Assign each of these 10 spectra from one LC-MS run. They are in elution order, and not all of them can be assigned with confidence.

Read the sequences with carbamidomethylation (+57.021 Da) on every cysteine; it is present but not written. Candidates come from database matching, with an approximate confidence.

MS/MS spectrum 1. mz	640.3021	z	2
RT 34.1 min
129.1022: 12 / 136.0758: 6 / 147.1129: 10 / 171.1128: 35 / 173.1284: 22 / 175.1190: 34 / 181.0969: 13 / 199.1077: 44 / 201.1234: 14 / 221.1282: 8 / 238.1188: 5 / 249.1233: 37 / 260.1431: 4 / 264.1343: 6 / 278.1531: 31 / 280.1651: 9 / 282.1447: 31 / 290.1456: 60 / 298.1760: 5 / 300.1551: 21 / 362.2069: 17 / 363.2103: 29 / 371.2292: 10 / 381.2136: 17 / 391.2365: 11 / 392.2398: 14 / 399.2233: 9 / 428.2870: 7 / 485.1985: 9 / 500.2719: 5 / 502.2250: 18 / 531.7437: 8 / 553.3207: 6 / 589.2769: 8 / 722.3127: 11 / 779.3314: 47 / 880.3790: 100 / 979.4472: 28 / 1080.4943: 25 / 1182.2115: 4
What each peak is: 136.0758 -> imm(Y); 171.1128 -> a2; 173.1284 -> internal-TV-CO; 175.1190 -> y1; 181.0969 -> b2-H2O; 199.1077 -> b2; 201.1234 -> internal-TV; 280.1651 -> internal-PTV-H2O; 282.1447 -> b3-H2O; 290.1456 -> y2; 298.1760 -> internal-PTV; 300.1551 -> b3; 371.2292 -> a4; 381.2136 -> b4-H2O; 399.2233 -> b4; 485.1985 -> y4-NH3; 500.2719 -> b5; 502.2250 -> y4; 531.7437 -> y10-H2O^2; 589.2769 -> y11^2; 722.3127 -> y6; 779.3314 -> y7; 880.3790 -> y8; 979.4472 -> y9; 1080.4943 -> y10
ID: TPTVTGGYPDDR with an M+1 precursor
Match probability: 99%
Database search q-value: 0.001
Protein's organism: Phaffia rhodozyma
Precursor neutral mass: 1278.590 Da (M+1 peak)

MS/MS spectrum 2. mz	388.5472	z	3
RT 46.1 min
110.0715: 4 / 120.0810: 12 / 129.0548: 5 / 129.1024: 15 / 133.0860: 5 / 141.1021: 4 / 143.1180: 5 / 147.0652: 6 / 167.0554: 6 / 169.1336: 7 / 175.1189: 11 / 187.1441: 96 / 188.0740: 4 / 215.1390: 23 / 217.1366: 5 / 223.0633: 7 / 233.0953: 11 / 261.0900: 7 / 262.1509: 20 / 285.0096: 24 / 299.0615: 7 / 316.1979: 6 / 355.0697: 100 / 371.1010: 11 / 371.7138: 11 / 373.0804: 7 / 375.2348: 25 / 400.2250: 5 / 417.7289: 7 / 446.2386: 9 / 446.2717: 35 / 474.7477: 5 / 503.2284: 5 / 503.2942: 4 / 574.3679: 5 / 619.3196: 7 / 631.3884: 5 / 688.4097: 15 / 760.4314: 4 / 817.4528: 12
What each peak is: 175.1189 -> y1; 187.1441 -> a2; 215.1390 -> b2; 233.0953 -> internal-ME-CO; 261.0900 -> internal-ME; 262.1509 -> y2; 375.2348 -> y3; 400.2250 -> y6-H2O^2; 446.2717 -> y4; 474.7477 -> y7^2; 503.2284 -> internal-MEK(gg); 688.4097 -> y5; 817.4528 -> y6
ID: TLMEK(gg)ALSR with an M+1 precursor
Match probability: 99%
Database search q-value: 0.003
Protein's organism: Phaffia rhodozyma
Precursor neutral mass: 1162.620 Da (M+1 peak)

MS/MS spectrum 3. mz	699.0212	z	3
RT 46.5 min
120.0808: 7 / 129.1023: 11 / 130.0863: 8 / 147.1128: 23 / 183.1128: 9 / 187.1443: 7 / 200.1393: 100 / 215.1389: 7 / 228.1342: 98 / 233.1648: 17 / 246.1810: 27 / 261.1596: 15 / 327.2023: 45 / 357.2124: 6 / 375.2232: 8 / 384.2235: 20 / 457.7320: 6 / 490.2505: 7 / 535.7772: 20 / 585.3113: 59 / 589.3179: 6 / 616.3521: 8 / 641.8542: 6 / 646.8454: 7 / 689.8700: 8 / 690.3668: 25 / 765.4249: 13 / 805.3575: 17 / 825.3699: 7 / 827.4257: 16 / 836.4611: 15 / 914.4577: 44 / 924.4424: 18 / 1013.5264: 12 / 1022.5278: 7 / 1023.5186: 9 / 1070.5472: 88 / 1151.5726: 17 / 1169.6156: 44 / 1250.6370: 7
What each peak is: no assignments
ID: unassigned
Precursor neutral mass: 2094.042 Da

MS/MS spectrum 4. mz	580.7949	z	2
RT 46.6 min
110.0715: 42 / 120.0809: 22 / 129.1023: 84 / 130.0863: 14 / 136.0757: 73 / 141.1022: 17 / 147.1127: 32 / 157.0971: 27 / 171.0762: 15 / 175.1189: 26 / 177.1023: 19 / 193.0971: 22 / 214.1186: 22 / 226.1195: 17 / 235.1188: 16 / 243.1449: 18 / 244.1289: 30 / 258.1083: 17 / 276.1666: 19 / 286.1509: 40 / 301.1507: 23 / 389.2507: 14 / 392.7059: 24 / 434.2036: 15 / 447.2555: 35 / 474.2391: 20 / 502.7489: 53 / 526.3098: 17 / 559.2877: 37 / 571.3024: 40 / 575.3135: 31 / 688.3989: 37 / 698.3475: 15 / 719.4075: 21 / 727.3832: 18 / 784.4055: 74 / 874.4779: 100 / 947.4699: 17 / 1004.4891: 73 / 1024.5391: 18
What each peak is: 110.0715 -> imm(H); 129.1023 -> a1; 136.0757 -> imm(Y); 157.0971 -> b1; 175.1189 -> y1; 214.1186 -> b2; 276.1666 -> y2; 389.2507 -> y3; 392.7059 -> y7^2; 434.2036 -> b4; 474.2391 -> y8^2; 502.7489 -> y9^2; 526.3098 -> y4; 727.3832 -> y6; 784.4055 -> y7; 947.4699 -> y8; 1004.4891 -> y9
ID: (carb)-IGYGSNHLTR
Match probability: 90%
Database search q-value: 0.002
Protein's organism: Phaffia rhodozyma
Precursor neutral mass: 1159.575 Da

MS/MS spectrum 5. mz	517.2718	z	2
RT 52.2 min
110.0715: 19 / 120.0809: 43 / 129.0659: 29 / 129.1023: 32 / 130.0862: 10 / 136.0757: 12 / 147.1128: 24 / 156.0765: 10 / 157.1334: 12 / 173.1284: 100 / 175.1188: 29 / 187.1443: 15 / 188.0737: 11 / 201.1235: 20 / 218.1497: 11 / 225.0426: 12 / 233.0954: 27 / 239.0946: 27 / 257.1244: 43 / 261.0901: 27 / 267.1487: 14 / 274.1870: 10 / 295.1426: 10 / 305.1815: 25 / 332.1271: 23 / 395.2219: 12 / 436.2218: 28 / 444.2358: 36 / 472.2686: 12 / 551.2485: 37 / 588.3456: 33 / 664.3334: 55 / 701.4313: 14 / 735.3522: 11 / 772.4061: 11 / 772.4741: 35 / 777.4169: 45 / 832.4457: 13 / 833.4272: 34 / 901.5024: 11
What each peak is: 129.0659 -> b2; 129.1023 -> y1-H2O; 130.0862 -> y1-NH3; 147.1128 -> y1; 201.1235 -> y2-NH3; 218.1497 -> y2; 257.1244 -> b3; 305.1815 -> y3; 436.2218 -> y4; 444.2358 -> y8-H2O^2; 551.2485 -> y5; 664.3334 -> y6; 777.4169 -> y7
ID: GAQLLDMSAK
Match probability: 99%
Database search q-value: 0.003
Protein's organism: Phaffia rhodozyma
Precursor neutral mass: 1032.529 Da

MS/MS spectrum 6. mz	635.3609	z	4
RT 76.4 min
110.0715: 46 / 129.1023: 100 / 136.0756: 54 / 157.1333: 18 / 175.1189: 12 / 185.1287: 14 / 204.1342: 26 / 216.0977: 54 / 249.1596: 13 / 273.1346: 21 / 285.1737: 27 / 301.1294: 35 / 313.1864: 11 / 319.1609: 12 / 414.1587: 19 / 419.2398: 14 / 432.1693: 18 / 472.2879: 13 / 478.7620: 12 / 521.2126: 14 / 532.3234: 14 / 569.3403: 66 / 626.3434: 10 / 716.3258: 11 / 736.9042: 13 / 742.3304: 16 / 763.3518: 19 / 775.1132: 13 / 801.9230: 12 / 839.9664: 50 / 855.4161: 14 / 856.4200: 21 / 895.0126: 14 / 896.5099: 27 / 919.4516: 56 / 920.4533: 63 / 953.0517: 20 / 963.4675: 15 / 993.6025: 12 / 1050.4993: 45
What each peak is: 110.0715 -> imm(H); 136.0756 -> imm(Y); 175.1189 -> y1; 216.0977 -> b2; 285.1737 -> y5^2; 419.2398 -> internal-LPAH; 472.2879 -> y4; 532.3234 -> internal-PAHLL; 569.3403 -> y5; 775.1132 -> y21^3; 839.9664 -> y15^2; 895.0126 -> b17-H2O^2; 896.5099 -> y16^2; 953.0517 -> y17^2
ID: SQLPAHLLPPRPVPTTTYPTVPR
Match probability: 90%
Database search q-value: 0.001
Protein's organism: Phaffia rhodozyma
Precursor neutral mass: 2537.414 Da

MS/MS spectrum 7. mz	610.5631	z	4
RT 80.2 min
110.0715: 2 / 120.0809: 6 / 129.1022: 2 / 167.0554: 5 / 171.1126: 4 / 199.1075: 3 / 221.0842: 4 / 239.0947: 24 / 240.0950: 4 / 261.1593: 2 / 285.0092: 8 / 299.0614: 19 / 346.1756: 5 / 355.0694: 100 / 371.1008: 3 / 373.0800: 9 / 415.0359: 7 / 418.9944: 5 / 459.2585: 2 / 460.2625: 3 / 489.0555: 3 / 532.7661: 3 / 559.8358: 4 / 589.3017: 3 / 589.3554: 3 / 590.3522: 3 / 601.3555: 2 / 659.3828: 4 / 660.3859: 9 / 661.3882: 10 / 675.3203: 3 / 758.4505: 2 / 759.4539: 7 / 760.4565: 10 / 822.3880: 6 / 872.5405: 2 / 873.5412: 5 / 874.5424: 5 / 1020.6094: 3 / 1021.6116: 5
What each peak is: no assignments
ID: no confident match
Precursor neutral mass: 2438.223 Da

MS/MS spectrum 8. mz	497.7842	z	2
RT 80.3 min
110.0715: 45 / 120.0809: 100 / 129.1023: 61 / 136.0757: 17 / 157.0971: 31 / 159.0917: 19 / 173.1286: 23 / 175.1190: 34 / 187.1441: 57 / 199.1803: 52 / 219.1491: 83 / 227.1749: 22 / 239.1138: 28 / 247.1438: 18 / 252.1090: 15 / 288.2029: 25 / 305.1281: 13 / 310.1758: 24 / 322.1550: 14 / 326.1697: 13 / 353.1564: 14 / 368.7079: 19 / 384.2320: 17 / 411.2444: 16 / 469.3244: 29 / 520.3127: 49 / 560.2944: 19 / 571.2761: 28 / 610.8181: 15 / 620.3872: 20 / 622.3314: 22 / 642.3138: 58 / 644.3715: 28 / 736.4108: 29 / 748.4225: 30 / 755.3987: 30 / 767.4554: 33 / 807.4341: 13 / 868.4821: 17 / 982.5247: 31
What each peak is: 120.0809 -> imm(F); 129.1023 -> y1-H2O; 136.0757 -> imm(Y); 219.1491 -> a2; 247.1438 -> b2; 310.1758 -> y2; 326.1697 -> internal-LDP; 520.3127 -> y4; 748.4225 -> y6
ID: FVLDPIYK
Match probability: 30%
Could also be: anything else, probability 70%
Precursor neutral mass: 993.554 Da

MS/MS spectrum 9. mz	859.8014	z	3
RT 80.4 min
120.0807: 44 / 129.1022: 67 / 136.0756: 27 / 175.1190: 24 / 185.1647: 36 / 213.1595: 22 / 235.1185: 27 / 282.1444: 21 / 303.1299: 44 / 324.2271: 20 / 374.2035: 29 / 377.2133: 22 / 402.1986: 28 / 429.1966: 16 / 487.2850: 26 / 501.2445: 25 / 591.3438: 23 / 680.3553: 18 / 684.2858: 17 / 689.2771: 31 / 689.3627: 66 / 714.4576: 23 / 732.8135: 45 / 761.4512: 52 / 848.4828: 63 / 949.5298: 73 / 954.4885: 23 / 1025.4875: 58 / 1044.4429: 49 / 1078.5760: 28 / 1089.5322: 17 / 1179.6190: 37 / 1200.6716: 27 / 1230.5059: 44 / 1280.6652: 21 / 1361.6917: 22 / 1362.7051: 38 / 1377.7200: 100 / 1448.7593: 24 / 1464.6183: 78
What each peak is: 120.0807 -> imm(F); 175.1190 -> y1; 185.1647 -> a2; 213.1595 -> b2; 377.2133 -> y3; 429.1966 -> internal-PTTE; 591.3438 -> y5; 680.3553 -> y13-H2O^2; 689.3627 -> y13^2; 761.4512 -> y7; 848.4828 -> y8; 949.5298 -> y9; 1078.5760 -> y10; 1179.6190 -> y11; 1200.6716 -> b10; 1280.6652 -> y12; 1377.7200 -> y13; 1448.7593 -> y14
ID: LVNNK(gg)TVFVAPTTETSGLTLTTR
Match probability: 99%
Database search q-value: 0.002
Protein's organism: Phaffia rhodozyma
Precursor neutral mass: 2576.382 Da

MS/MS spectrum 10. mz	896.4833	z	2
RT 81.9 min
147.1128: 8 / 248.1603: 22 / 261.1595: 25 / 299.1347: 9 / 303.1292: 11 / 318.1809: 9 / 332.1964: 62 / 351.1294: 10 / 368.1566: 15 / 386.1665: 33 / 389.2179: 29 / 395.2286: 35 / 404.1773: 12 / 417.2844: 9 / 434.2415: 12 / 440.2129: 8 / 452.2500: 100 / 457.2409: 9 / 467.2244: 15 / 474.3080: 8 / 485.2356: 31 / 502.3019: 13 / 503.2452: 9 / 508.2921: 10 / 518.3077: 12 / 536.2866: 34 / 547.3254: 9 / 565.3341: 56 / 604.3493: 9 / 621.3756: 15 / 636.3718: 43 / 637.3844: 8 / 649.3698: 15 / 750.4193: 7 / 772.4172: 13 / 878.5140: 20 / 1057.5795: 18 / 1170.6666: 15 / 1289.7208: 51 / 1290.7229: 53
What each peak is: 303.1292 -> b4; 386.1665 -> b5-H2O; 404.1773 -> b5; 485.2356 -> b6-H2O; 503.2452 -> b6; 772.4172 -> y7; 1289.7208 -> y12; 1290.7229 -> y12 iso1
ID: SSGATVPIGIHPSNLQIT
Match probability: 60%
Could also be: anything else, probability 40%
Precursor neutral mass: 1790.952 Da

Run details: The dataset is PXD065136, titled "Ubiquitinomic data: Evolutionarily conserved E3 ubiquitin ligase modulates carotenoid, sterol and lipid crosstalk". Sampled organism(s): Phaffia rhodozyma. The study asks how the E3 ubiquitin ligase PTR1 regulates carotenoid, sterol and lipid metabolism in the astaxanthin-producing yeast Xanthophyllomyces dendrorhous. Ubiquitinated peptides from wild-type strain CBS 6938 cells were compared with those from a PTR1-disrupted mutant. Recorded for this sample: strain: CBS 6938; genotype: wild type; material: cells; time: 12 h culture; extract: K-ε-GG ubiquitin remnant peptide enrichment. Digestion protease: trypsin. The instrument was Q Exactive HF-X, and the fragmentation method was HCD.